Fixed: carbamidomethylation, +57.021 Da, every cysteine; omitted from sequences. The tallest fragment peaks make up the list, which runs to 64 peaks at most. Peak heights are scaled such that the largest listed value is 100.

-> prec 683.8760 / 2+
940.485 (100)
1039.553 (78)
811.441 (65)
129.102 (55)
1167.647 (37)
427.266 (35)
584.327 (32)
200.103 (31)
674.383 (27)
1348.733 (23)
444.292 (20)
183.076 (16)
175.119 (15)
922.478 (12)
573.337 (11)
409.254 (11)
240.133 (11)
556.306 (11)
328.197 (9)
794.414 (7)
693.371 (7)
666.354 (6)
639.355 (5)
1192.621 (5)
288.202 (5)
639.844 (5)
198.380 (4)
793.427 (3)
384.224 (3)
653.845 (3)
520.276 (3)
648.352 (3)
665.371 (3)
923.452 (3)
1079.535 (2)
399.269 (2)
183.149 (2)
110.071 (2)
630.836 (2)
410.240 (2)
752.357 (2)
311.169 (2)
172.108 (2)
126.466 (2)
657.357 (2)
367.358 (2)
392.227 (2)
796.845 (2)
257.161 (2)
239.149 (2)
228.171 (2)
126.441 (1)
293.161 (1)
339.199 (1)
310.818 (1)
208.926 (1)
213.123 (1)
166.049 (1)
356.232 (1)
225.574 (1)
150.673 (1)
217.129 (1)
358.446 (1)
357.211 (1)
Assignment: AQKVEHTEGVLR, probability 99%
PTMs: none; Mass error: +0.7 ppm; Source protein: ATP citrate synthase (acl2, A0A8S8ZNP2)
Assigned peaks:
  110.071 immonium H
  172.108 a2
  175.119 y1
  183.076 b2-NH3
  200.103 b2
  228.171 int. KV
  257.161 int. QK
  288.202 y2
  311.169 b3-NH3
  328.197 b3
  339.199 int. KVE-H2O
  356.232 int. QKV
  357.211 int. KVE
  399.269 a4
  409.254 b4-H2O
  410.240 b4-NH3
  427.266 b4
  444.292 y4
  520.276 y9²⁺
  556.306 b5
  573.337 y5
  584.327 y10²⁺
  639.355 y11-H2O²⁺
  639.844 y11-NH3²⁺
  648.352 y11²⁺
  657.357 y6-NH3
  665.371 a6
  674.383 y6
  693.371 b6
  793.427 y7-H2O
  794.414 b7
  811.441 y7
  922.478 y8-H2O
  923.452 b8
  940.485 y8
  1039.553 y9
  1079.535 b10
  1167.647 y10
  1192.621 b11

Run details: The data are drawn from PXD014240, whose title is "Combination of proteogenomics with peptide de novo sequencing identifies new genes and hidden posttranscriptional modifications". Organism of origin: Sordaria macrospora. The sample: strain: R19027 (wild type); genotype: wild type; genome: PRJNA391581; material: mycelium; time: 7 days; medium: BMM liquid medium; method: trypsin digestion, pH 8. Proteolytic enzyme: trypsin.